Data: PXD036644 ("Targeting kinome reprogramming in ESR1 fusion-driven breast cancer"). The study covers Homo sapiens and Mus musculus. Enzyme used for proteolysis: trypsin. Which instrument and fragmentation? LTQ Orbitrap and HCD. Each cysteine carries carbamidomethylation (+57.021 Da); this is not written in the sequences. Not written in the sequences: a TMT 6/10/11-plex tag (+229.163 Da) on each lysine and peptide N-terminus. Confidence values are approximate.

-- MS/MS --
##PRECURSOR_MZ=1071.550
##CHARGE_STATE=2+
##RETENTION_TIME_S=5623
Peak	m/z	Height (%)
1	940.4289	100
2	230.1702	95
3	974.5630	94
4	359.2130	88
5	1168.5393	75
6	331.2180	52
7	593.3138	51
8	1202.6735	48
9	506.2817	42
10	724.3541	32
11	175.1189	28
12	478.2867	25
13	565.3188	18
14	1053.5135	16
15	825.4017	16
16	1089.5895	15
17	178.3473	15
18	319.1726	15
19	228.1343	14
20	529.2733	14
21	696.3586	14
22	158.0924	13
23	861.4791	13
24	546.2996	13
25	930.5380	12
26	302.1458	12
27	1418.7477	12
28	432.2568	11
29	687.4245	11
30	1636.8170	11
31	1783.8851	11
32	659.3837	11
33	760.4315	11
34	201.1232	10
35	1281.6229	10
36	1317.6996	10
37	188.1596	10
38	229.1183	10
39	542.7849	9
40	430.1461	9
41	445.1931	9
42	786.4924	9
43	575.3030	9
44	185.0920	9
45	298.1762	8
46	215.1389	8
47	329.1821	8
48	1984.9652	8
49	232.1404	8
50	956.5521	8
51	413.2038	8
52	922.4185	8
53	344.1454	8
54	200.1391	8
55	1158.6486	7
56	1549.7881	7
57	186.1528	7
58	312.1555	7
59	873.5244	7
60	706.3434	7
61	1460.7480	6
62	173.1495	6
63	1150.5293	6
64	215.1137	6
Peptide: EFSMTDIDLTTLNISGR
Probability correct: 99%
Other candidates: none
Mods: only the fixed ones; Elemental formula: C89[13C]4H153N22[15N]O32S; Intensity explained: 88%; Cleavages seen: 16 of 16; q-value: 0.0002; Measured neutral mass: 2141.085 Da; Order not fixed by the main ion series: none
Peak annotations:
940.4289,b6
230.1702,whole tag
974.5630,y9
359.2130,b1
1168.5393,b8
331.2180,a1
593.3138,b3
1202.6735,y11
506.2817,b2
724.3541,b4
175.1189,y1
478.2867,a2
565.3188,a3
1053.5135,b7
825.4017,b5
1089.5895,y10
319.1726,y3
228.1343,internal-LN
529.2733,y5-NH3
696.3586,a4
158.0924,y1-NH3
861.4791,y8
546.2996,y5
302.1458,y3-NH3
1418.7477,y13
432.2568,y4
1636.8170,y15
1783.8851,y16
659.3837,y6
760.4315,y7
201.1232,internal-IS
1281.6229,b9
1317.6996,y12
229.1183,internal-DI
445.1931,internal-TDID
575.3030,b3-H2O
215.1389,internal-LT
329.1821,internal-TLN
232.1404,y2
956.5521,y9-H2O
922.4185,b6-H2O
344.1454,internal-DID
200.1391,internal-LN-CO
1549.7881,y14
706.3434,b4-H2O
1150.5293,b8-H2O
215.1137,y2-NH3
Likely also present: LVSSAVSPSIIPQEDPSQQFLQQSLER, 3+, precursor 1071.57. Ions: b5 687.4245, b6 786.4924, b7 873.5244, y12 1460.7480